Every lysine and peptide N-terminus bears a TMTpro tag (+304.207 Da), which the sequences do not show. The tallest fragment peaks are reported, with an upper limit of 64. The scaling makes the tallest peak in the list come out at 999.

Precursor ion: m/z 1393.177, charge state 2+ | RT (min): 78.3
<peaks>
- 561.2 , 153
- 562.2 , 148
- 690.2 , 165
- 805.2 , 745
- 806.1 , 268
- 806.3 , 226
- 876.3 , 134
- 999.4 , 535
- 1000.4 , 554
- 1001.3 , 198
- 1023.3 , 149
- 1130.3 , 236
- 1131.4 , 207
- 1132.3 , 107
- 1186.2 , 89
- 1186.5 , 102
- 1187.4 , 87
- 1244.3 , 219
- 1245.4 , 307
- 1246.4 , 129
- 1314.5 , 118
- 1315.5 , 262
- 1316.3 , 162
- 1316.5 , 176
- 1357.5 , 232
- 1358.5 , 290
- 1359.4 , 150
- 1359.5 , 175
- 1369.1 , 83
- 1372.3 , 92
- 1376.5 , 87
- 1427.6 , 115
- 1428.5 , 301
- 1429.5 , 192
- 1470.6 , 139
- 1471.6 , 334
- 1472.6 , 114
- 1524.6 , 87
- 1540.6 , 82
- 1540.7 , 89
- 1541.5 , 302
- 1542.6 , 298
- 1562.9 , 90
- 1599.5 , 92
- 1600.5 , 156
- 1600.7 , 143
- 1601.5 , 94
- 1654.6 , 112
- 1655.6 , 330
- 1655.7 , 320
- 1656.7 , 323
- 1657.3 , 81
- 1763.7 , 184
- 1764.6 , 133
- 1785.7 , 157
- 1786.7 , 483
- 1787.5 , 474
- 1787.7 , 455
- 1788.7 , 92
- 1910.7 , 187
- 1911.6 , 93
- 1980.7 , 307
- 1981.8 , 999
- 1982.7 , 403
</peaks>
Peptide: EQQN[Deamidated]AFYEILNMPNLNEEQR
How sure: good
Alternative assignments: nothing close
Modifications: deamidation on N4
Calculated mass: 2784.3349 Da
Explained intensity: 46%
Protein's organism: Staphylococcus aureus
Order not shown by the fragments: E1-Q3, P13-N16, E17-R20
Annotation: 561.2: y4, 999.4: y8, 1130.3: y9, 1244.3: y10, 1357.5: y11, 1470.6: y12, 1599.5: y13, 1980.7: y16, 690.2: b3, 805.2: b4, 876.3: b5, 1023.3: b6, 1186.5: b7, 1315.5: b8, 1428.5: b9, 1541.5: b10, 1655.6: b11, 1786.7: b12, 1524.6: b10-NH3, 806.1: b4 iso1, 1131.4: y9 iso1, 1187.4: b7 iso1, 1316.3: b8 iso1, 1429.5: b9 iso1, 1542.6: b10 iso1, 1787.5: b12 iso1

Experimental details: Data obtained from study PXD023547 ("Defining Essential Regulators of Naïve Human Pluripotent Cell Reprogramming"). Species: Homo sapiens. Sample conditions: material: pluripotent stem cell chromatin; extract: anti-PCGF3+5 chromatin immunoprecipitation (RIME). Protein digestion was performed with trypsin. Measured on Orbitrap Fusion Lumos (CID). The fragment scans are low resolution (about ±0.5 m/z).